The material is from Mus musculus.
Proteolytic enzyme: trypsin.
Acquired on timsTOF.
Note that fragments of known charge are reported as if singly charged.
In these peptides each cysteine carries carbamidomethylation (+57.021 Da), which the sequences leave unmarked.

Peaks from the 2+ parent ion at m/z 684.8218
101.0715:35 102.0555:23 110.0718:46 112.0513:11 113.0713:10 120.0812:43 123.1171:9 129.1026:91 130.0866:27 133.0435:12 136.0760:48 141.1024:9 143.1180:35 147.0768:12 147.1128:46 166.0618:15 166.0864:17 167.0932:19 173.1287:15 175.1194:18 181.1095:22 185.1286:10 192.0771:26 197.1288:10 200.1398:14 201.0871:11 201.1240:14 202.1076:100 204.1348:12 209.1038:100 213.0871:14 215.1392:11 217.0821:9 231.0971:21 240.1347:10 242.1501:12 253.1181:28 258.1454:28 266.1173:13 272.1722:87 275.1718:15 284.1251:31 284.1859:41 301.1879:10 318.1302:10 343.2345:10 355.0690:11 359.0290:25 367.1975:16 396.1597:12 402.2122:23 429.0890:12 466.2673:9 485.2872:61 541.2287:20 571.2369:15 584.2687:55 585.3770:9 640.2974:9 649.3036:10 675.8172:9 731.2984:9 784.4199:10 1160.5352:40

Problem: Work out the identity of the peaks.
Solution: {"y1 +K": 147.1128, "y2 +Q": 275.1718, "y9": 1160.5352, "y10(2+) +H": 649.3036, "b2 +AH": 209.1038, "b6": 731.2984, "y1-18": 129.1026, "y1-17": 130.0866, "y2-17": 258.1454, "y10-18(2+)": 640.2974, "a2": 181.1095, "precursor-18(2+)": 675.8172, "imm(Q)": 101.0715, "imm(H)": 110.0718, "imm(F)": 120.0812, "imm(C(cam))": 133.0435, "imm(Y)": 136.0760}

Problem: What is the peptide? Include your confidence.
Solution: AHSCFQYSIQK (prob. 0.99)

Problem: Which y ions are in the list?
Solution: y1, y2, y9 and y10.

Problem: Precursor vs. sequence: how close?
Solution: With a calculated m/z of 684.8219, the error comes to -0.1 ppm.